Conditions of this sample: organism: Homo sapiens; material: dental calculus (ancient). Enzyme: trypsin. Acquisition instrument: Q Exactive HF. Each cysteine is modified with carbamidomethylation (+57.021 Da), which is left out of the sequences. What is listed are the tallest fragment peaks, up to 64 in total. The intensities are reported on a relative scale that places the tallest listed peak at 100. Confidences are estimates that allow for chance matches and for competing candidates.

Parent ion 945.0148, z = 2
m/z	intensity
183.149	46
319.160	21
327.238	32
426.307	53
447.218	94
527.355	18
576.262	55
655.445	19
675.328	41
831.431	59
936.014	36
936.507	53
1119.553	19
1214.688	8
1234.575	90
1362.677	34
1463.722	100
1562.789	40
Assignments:
319.160 y3 +GDK
447.218 y5 +GA
576.262 y6 +E
675.328 y7 +V
1119.553 y11
1234.575 y12 +D
1362.677 y13 +K
1463.722 y14 +T
1562.789 y15 +V
831.431 y16 2+ +V
327.238 b3 +KVV
426.307 b4 +V
527.355 b5 +T
655.445 b6 +K
1214.688 b11
936.014 precursor-H2O 2+
936.507 precursor-NH3 2+
Sequence: KVVVTKDETTIVEGAGDK
Confidence: tentative, 50%
Alternative assignments: KVVVTKDETTLVEGAGDK - tentative, 50%
These differ only by I and L, which have the same mass.
Neutral mass: 1888.015 Da